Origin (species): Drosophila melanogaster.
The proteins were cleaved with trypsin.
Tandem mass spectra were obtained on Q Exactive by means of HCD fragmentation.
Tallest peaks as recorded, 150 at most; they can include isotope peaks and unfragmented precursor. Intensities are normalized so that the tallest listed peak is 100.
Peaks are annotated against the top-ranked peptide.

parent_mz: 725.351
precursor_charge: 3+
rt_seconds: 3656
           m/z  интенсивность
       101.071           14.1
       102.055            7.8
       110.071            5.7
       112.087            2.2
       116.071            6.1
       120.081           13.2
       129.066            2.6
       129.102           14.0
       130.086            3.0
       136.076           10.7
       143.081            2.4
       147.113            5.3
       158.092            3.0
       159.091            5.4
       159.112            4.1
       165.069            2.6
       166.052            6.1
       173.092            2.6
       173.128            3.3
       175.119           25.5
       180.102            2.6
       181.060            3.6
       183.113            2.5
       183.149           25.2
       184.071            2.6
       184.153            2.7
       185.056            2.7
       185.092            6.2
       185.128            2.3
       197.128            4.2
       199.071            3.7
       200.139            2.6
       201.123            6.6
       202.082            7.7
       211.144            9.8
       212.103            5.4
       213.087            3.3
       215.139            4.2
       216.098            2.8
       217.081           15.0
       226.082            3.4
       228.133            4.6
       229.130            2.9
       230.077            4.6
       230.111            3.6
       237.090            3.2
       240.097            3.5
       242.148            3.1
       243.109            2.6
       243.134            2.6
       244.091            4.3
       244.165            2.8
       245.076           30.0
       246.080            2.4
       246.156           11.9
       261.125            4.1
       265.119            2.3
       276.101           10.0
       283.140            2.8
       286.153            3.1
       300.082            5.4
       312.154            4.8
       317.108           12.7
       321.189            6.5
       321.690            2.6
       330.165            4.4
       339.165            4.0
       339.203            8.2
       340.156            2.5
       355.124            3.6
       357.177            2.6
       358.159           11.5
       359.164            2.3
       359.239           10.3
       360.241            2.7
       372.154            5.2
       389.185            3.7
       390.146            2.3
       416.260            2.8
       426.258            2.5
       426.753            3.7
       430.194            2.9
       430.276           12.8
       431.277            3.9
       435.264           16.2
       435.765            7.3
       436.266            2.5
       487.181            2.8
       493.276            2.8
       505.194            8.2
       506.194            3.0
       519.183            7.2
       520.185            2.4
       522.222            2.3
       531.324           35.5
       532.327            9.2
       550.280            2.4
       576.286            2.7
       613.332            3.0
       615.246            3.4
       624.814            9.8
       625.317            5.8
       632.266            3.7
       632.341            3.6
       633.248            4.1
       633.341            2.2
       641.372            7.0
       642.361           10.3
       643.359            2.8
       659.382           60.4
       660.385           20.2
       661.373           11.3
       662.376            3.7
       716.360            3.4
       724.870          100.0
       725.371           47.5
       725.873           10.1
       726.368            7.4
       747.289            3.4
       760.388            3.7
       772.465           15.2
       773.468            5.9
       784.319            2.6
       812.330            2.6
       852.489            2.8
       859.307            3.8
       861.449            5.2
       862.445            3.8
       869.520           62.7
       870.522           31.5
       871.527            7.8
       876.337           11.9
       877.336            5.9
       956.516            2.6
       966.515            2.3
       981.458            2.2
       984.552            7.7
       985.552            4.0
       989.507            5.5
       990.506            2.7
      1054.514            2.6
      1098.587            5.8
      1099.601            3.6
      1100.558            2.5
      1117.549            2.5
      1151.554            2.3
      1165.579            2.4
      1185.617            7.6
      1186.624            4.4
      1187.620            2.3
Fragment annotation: 175.119 = y1; 246.156 = y2; 359.239 = y3; 430.276 = y4; 531.324 = y5; 659.382 = y6; 772.465 = y7; 869.520 = y8; 435.264 = y8^2; 984.552 = y9; 1098.587 = y10; 1185.617 = y11; 245.076 = b2; 358.159 = b3; 505.194 = b4; 633.248 = b5; 747.289 = b6; 876.337 = b7; 158.092 = y1-NH3; 229.130 = y2-NH3; 641.372 = y6-H2O; 642.361 = y6-NH3; 321.189 = y6-H2O^2; 852.489 = y8-NH3; 426.258 = y8-H2O^2; 426.753 = y8-NH3^2; 487.181 = b4-H2O; 615.246 = b5-H2O; 859.307 = b7-NH3; 217.081 = a2; 330.165 = a3; 173.092 = TA internal; 173.128 = LS-CO internal; 183.113 = LS-H2O internal; 183.149 = PI-CO internal; 184.071 = SN-H2O internal; 185.092 = DP-CO internal; 185.128 = AI internal; 201.123 = LS internal; 202.082 = SN internal; 211.144 = PI internal; 212.103 = QT-H2O internal; 213.087 = DP internal; 215.139 = EI-CO internal; 216.098 = NE-CO internal; 226.082 = NE-H2O internal; 230.077 = ND internal; 230.111 = QT internal; 242.148 = IQ internal; 243.109 = QN internal; 243.134 = EI internal; 244.091 = NE internal; 261.125 = IM(+15.99) internal; 276.101 = M(+15.99)Q internal; 317.108 = SND internal; 339.165 = NEL-H2O internal; 339.203 = PIQ internal; 357.177 = NEL internal; 372.154 = QNE internal; 389.185 = IM(+15.99)Q internal; 390.146 = M(+15.99)QN internal; 430.194 = LSND internal; 519.183 = M(+15.99)QNE internal; 101.071 = Q immonium; 102.055 = E immonium; 112.087 = R-NH3 immonium; 184.153 = PI-CO internal+i; 246.080 = b2+i; 321.690 = y6-H2O^2+i; 359.164 = b3+i; 360.241 = y3+i; 431.277 = y4+i; 435.765 = y8^2+i; 436.266 = y8^2+2i; 506.194 = b4+i; 520.185 = M(+15.99)QNE internal+i; 532.327 = y5+i; 643.359 = y6-NH3+i; 660.385 = y6+i; 773.468 = y7+i; 870.522 = y8+i; 871.527 = y8+2i; 877.336 = b7+i; 985.552 = y9+i; 1186.624 = y11+i; 1187.620 = y11+2i
Peptide call: DEIM(+15.99)QNELSNDPIQTAIAR
Estimated probability: 99%
Alternative assignments: nothing close
PTMs: oxidation on M4 | Calculated monoisotopic mass: 2173.0321 Da | Matched intensity: 64% | Residues whose order the peaks leave open: D1-E2